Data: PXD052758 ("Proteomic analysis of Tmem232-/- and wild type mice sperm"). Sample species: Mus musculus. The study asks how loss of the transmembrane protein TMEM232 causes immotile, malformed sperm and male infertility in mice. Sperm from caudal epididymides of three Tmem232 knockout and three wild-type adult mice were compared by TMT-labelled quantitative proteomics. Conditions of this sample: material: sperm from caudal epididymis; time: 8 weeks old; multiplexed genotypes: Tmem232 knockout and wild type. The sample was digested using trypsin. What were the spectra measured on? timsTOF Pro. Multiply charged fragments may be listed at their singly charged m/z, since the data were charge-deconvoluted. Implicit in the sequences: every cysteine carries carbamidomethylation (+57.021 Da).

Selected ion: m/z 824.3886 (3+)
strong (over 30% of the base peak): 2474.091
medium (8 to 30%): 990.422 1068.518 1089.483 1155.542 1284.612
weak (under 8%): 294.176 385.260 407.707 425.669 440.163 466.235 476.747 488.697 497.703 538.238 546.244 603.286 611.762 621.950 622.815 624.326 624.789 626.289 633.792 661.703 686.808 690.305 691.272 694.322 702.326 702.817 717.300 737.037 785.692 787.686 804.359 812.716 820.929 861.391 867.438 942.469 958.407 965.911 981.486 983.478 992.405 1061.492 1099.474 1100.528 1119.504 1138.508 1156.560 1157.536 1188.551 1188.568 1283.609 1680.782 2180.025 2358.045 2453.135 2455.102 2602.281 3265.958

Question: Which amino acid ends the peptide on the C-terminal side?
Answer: Residue: lysine (K).

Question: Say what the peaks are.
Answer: y2 (294.176); y7 (867.438); y8 (981.486); y9 (1068.518); y10 (1155.542); y11 (1283.609); y20 (2358.045); b6 (804.359); b8 (990.422); b9 (1089.483); b10 (1188.551); b12 2+ (702.326); y10-NH3 (1138.508); y11-NH3 2+ (633.792); y19-H2O (2180.025); b17-NH3 2+ (965.911); a9 (1061.492); y11 13C (1284.612)

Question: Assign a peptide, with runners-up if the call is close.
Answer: ICCRVN[Deamidated]GEVVQSSNTNQMVFK [85%]

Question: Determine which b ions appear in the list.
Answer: b6, b8, b9, b10 and b12.

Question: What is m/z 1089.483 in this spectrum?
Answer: At m/z 1089.483: b9, corresponding to the first 9 residues (ICCRVNGEV), charge 1+.

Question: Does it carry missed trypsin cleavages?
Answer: 1 left uncut: after R4.

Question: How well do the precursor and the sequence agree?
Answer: A theoretical m/z of 824.3874 puts the error at +1.5 ppm.